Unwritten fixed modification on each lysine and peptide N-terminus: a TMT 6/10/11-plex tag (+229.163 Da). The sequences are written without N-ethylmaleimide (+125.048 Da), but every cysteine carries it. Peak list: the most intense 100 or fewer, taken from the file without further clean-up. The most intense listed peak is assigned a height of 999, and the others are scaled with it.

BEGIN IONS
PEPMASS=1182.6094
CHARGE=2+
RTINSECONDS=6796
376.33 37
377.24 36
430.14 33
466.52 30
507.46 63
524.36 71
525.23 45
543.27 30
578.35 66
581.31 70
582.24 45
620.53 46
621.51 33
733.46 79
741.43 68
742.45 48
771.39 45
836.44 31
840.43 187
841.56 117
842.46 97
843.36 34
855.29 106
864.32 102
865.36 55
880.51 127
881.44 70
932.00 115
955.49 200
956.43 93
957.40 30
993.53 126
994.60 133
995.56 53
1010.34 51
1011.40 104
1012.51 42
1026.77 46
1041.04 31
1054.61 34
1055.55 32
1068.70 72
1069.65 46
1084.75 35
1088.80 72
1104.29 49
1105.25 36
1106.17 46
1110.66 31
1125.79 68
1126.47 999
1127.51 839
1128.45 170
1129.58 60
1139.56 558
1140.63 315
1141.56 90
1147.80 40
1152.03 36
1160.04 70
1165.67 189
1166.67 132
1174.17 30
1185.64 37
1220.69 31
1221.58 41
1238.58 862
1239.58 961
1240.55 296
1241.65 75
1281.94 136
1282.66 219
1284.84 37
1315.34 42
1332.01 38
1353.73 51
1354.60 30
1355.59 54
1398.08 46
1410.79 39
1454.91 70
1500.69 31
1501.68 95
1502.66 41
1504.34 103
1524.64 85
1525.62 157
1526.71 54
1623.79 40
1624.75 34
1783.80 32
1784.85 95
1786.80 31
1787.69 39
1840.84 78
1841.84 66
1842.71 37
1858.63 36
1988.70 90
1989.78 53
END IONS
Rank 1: FFGPGEFDPSVDVYAMK, 0.99
Modifications: only the fixed ones
Formula: C106[13C]8H164N20[15N]2O30S
Monoisotopic mass: 2363.1914 Da
Precursor error: +5.5 ppm
From protein: Phosphatidylinositol 5-phosphate 4-kinase type-2 beta (Pip4k2b, Q80XI4)
Organism: Mus musculus
Residues whose order the peaks leave open: P4-E6, A15-M16
Fragment matches:
| m/z | ion |
|---|---|
| 376.33 | y1 |
| 524.36 | b2 |
| 578.35 | y3 |
| 581.31 | b3 |
| 741.43 | y4 |
| 836.44 | a6 |
| 840.43 | y5 |
| 841.56 | y5 isotope |
| 864.32 | b6 |
| 865.36 | b6 isotope |
| 955.49 | y6 |
| 956.43 | y6 isotope |
| 993.53 | b7-18 |
| 994.60 | y16(2+) |
| 1011.40 | b7 |
| 1012.51 | b7 isotope |
| 1054.61 | y7 |
| 1126.47 | b8 |
| 1127.51 | b8 isotope |
| 1141.56 | y8 |
| 1221.58 | y9-17 |
| 1238.58 | y9 |
| 1282.66 | a10 |
| 1353.73 | y10 |
| 1354.60 | y10 isotope |
| 1500.69 | y11 |
| 1524.64 | b12 |
| 1623.79 | b13 |
| 1624.75 | b13 isotope |
| 1783.80 | y14 |
| 1786.80 | b14 |
| 1787.69 | b14 isotope |
| 1840.84 | y15 |
| 1841.84 | y15 isotope |

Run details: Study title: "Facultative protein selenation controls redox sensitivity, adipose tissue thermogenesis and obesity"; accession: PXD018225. Organism of origin: Mus musculus. Cleaved with trypsin. Peptides were fragmented with CID and the spectra were recorded on LTQ Orbitrap Velos. The fragment scans are low resolution (about ±0.5 m/z).